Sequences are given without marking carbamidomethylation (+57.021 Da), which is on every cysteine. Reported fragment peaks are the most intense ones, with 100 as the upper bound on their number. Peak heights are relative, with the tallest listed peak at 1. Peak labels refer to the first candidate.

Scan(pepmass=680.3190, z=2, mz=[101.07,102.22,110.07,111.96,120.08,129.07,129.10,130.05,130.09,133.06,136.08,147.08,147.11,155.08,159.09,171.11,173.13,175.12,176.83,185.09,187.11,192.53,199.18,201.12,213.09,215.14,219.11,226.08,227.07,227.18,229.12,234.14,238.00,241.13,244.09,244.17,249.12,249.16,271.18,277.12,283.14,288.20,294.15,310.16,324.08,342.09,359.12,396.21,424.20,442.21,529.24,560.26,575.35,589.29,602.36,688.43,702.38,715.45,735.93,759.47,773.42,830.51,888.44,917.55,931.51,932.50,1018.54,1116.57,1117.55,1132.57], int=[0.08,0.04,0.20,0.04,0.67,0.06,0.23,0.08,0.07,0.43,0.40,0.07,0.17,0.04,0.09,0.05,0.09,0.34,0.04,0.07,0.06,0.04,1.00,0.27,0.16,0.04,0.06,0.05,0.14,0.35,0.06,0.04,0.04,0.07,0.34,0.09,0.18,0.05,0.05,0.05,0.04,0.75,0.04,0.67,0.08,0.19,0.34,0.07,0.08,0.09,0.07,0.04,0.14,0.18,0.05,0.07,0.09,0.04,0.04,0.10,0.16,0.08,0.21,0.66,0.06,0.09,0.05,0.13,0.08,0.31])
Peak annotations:
| m/z | ion |
|---|---|
| 288.20 | y2 |
| 359.12 | b3 |
| 175.12 | y1 |
| 244.09 | b2 |
| 888.44 | y8 |
| 342.09 | b3-NH3 |
| 589.29 | y5 |
| 773.42 | y7 |
| 227.07 | b2-NH3 |
| 1116.57 | y10 |
| 702.38 | y6 |
| 101.07 | imm. Q |
| 271.18 | y2-NH3 |
| 226.08 | b2-H2O |
Top candidate: DQDLDALADDIR
Probability correct: 0.90
Chemical formula: C55H90N16O24 | Calculated mass: 1358.6314 Da | Share of listed intensity explained: 27% | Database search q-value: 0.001 | From protein: Hsp70 protein (SMACR_08182, A0A8S8ZNT1) | Order taken from the database: D1-Q2, A8-D10

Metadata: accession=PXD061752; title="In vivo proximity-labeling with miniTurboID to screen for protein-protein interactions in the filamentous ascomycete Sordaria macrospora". This one is from Sordaria macrospora. Sample conditions: material: mycelium, biotin affinity-enriched proteins; medium: Biomalt maize medium. Proteolysis: trypsin. Analysis was carried out on Q Exactive HF. Fragment peaks have been charge-reduced to 1+ wherever their charge could be determined.